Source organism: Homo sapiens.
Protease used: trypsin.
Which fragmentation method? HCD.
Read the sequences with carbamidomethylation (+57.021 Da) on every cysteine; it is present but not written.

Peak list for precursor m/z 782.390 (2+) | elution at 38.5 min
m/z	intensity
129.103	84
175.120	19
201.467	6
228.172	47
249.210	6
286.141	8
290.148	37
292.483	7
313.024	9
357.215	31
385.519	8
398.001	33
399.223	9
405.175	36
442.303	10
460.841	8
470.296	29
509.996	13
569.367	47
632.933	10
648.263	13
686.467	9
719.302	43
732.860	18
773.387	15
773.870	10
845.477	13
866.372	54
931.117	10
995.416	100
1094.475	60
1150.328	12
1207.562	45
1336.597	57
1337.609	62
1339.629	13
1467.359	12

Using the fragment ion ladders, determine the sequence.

The precursor's neutral mass is 1562.765 Da, given m/z 782.390 and charge 2+.

Beginning at water plus a proton (19.018), read the y ions from the C-terminus:
y1 175.120: +156.102 = R
y2 290.148: +115.028 = D
y3 405.175: +115.027 = D
y5 648.263: +243.088 = a gap that may be D + Q, or E + N, or G + W (this step gives no order)
y6 719.302: +71.039 = A
y7 866.372: +147.070 = F
y8 995.416: +129.044 = E
y9 1094.475: +99.059 = V
y10 1207.562: +113.087 = L/I
y11 1336.597: +129.035 = E
The gap from the last y ion to the whole peptide (MH+) is 227.18, which corresponds to a gap that may be K + V (this step gives no order)

b ladder from the N-terminus, baseline proton = 1.007:
b2 228.172: +227.165 = a gap that may be K + V (this step gives no order)
b3 357.215: +129.043 = E
b4 470.296: +113.081 = L/I
b5 569.367: +99.071 = V
b7 845.477: +276.110 = a gap that may be E + F (this step gives no order)

The steps fix [227.165 Da]ELVEFA[243.088 Da]DDR, where a mass stands for residues that they leave open. L stands for leucine or isoleucine, which have the same mass.

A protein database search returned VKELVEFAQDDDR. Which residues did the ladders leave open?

VK accounts for the 227.165 gap (calc. 227.163).
QD accounts for the 243.088 gap (calc. 243.086).
Calculated mass 1562.758 Da; observed 1562.765 Da.

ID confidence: very high, 99%
What each peak is: {"y1": 175.120, "y2": 290.148, "y3": 405.175, "y5": 648.263, "y6": 719.302, "y7": 866.372, "y8": 995.416, "y9": 1094.475, "y10": 1207.562, "y11": 1336.597, "y12++": 732.860, "b2": 228.172, "b3": 357.215, "b4": 470.296, "b5": 569.367, "b7": 845.477, "a4": 442.303, "precursor-H2O++": 773.387, "precursor-NH3++": 773.870, "y11 M+1": 1337.609}